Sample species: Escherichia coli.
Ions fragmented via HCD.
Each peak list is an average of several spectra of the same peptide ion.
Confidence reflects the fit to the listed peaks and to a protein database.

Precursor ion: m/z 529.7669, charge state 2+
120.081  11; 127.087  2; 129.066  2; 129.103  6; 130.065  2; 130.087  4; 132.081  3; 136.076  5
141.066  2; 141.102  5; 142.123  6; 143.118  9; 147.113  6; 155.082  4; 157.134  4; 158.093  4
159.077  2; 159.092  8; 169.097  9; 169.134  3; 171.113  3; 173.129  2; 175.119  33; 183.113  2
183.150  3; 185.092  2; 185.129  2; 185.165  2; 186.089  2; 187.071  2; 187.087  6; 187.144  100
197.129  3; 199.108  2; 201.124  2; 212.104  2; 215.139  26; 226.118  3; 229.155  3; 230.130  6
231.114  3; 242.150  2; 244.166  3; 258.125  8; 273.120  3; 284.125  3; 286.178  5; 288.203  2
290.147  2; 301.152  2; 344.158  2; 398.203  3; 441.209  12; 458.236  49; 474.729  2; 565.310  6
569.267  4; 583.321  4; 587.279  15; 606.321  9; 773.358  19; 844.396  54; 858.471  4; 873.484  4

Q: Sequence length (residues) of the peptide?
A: It has 9 residues.

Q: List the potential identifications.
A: TIAWEPADR [99%]

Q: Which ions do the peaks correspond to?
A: 175.12 y1, 290.15 y2, 458.24 y4, 587.28 y5, 773.36 y6, 844.40 y7, 215.14 b2, 286.18 b3, 158.09 y1-NH3, 273.12 y2-NH3, 344.16 y3-NH3, 441.21 y4-NH3, 569.27 y5-H2O, 197.13 b2-H2O, 187.14 a2, 141.10 int(PA-CO), 157.13 int(IA-CO), 159.08 int(AD-CO), 169.10 int(PA), 185.13 int(IA), 187.07 int(AD), 230.13 int(AW-CO), 258.13 int(AW), 284.13 int(PAD), 159.09 immonium W

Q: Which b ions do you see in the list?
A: b2 and b3.

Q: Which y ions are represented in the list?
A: y1, y2, y4, y5, y6 and y7.

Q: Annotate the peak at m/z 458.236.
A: Peak m/z 458.236 -> y4: the last 4 residues (PADR), charge 1+.

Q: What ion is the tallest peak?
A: m/z 187.144 is due to a2, that is, the first 2 residues (TI), charge 1+, minus CO.